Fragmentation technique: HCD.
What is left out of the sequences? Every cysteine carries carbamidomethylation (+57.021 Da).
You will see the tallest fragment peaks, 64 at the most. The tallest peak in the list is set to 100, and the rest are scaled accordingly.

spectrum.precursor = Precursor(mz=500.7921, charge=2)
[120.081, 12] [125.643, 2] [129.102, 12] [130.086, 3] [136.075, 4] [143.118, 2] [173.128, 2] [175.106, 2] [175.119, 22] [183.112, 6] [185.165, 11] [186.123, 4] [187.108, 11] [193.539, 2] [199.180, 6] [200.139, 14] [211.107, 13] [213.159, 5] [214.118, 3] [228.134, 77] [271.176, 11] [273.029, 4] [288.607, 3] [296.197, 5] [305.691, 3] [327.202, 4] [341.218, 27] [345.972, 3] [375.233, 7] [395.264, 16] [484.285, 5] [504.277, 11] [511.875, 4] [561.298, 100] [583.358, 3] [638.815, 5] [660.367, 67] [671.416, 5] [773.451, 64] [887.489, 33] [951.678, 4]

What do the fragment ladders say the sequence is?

Precursor neutral mass is 999.570 Da (m/z 500.7921, charge state 2+).

y series, reading in from the C-terminus, initial value water plus a proton (19.018):
y1 175.119: +156.101 = R
y3 375.233: +200.114 = tentatively L/I + S, or T + V, order unknown
y4 504.277: +129.044 = E
y5 561.298: +57.021 = G
y6 660.367: +99.069 = V
y7 773.451: +113.084 = L/I
y8 887.489: +114.038 = N
Last y ion to MH+: 113.09 = L/I

b series read N-terminus first; origin at a proton (1.007):
b2 228.134: +227.127 = tentatively A + R, or L/I + N, or Q + V, order unknown
b3 341.218: +113.084 = L/I

The steps fix LNLVGE<gap 200.114>R, where a mass stands for residues that they leave open. Read L as L or I.

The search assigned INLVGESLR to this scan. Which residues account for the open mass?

Gap 200.114 -> SL (200.116)
The whole peptide comes to 999.571 Da, against 999.570 measured.

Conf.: 99%
Assigned peaks: y1 +R (175.119); y3 +SL (375.233); y4 +E (504.277); y5 +G (561.298); y6 +V (660.367); y7 +L (773.451); y8 +N (887.489); b2 +IN (228.134); b3 +L (341.218); y2-NH3 (271.176); b2-NH3 (211.107); a2 (200.139); int LV-CO (185.165); int LV (213.159); int NLV (327.202)